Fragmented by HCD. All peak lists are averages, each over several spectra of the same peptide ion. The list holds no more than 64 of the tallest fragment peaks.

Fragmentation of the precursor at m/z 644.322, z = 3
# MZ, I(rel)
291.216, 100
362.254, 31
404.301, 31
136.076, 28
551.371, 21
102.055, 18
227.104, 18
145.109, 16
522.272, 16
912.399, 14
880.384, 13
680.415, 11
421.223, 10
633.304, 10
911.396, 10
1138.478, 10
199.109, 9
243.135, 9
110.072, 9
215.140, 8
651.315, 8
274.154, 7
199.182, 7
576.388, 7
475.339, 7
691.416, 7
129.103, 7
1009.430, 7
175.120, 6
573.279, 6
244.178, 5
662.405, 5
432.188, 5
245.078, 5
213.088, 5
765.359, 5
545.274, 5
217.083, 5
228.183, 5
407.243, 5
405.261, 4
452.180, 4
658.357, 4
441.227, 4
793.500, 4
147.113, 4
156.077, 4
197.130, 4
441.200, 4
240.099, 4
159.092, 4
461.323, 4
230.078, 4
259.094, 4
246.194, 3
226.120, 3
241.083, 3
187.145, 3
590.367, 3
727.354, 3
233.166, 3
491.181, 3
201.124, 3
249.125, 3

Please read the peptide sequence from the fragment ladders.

The precursor m/z of 644.322 at charge 3+ translates to a neutral mass of 1929.944 Da.

In the y series, reading runs from the C-terminus and begins at water plus a proton (19.018):
y1 291.216: +272.198 = K(+144.10)
y2 404.301: +113.085 = L/I
y3 551.371: +147.070 = F
y4 680.415: +129.044 = E
y5 793.500: +113.085 = L/I
Gap from the last y ion to MH+: 1137.45 = a gap of unknown composition

b series, read from the N-terminus, beginning at a proton (1.007):
b1 244.178: +243.171 = V with the terminal +144.10
b2 407.243: +163.065 = Y
b3 522.272: +115.029 = D
b4 651.315: +129.043 = E
b5 765.359: +114.044 = N
b6 880.384: +115.025 = D
b7 1009.430: +129.046 = E
b8 1138.478: +129.048 = E

The matching peptide is [iTRAQ4plex]-VYDENDEELEFIK[iTRAQ4plex]; 1929.945 Da is its calculated mass. These steps cannot tell L from I.

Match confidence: 0.99
Marked peaks:
- y1+, 291.216
- y2+, 404.301
- immonium Y, 136.076
- y3+, 551.371
- immonium E, 102.055
- tag ion, 145.109
- b3+, 522.272
- b6+, 880.384
- y4+, 680.415
- b4-H2O+, 633.304
- b8+, 1138.478
- internal EL, 243.135
- internal EL-CO, 215.140
- b4+, 651.315
- b7+, 1009.430
- b1+, 244.178
- y4-H2O+, 662.405
- internal DE, 245.078
- b5+, 765.359
- internal DE-CO, 217.083
- b2+, 407.243
- y5+, 793.500
- internal ND, 230.078
- internal EE, 259.094
- internal EE-H2O, 241.083